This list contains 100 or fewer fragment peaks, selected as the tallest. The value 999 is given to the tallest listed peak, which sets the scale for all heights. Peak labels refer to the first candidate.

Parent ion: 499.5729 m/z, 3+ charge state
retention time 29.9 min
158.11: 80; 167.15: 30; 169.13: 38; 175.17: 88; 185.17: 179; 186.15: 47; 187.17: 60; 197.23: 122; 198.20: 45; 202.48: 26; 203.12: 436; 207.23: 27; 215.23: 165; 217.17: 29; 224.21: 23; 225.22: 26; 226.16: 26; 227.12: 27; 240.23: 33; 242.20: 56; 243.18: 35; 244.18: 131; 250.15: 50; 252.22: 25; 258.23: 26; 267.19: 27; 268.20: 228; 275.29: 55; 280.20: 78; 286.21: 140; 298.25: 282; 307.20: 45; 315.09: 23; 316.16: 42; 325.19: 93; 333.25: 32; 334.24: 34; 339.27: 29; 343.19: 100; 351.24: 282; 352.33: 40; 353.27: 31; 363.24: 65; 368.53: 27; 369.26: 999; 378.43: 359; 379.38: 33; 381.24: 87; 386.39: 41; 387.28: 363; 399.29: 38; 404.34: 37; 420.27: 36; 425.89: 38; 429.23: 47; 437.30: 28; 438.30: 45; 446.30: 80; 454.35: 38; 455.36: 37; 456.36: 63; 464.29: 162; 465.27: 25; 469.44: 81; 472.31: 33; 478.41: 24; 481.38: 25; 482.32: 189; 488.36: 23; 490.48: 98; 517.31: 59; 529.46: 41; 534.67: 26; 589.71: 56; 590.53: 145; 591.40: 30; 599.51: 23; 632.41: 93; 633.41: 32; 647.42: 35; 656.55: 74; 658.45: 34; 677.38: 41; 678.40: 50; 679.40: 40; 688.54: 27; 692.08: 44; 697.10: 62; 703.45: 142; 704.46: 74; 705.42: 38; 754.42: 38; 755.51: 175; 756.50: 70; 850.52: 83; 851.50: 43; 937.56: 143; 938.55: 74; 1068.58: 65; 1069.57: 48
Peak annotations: a2 (158.11) | y3(2+) (203.12) | b4(2+) (215.23) | y2 (275.29) | y6-H2O(2+) (343.19) | y3-NH3 (387.28) | y3 (404.34) | b4 (429.23) | y8(2+) (469.44) | y4 (517.31) | y5 (632.41) | y5 13C (633.41) | y6 (703.45) | y6 13C (704.46) | y7 (850.52) | y7 13C (851.50) | y8 (937.56) | y8 13C (938.55) | y9 (1068.58) | y9 13C (1069.57)
Hits:
* NADQMSFADIEKK | very high, 99%
Modified residues: none
Calculated monoisotopic mass: 1495.6977 Da
Intensity explained: 26%
Cleavages seen: 8 of 12
Neutral mass: 1495.697 Da

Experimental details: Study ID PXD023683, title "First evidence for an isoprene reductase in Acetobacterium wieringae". For digestion, trypsin was used. Precursors were fragmented using HCD; instrument: Orbitrap Fusion Lumos. Fragment tolerance: 0.5 m/z.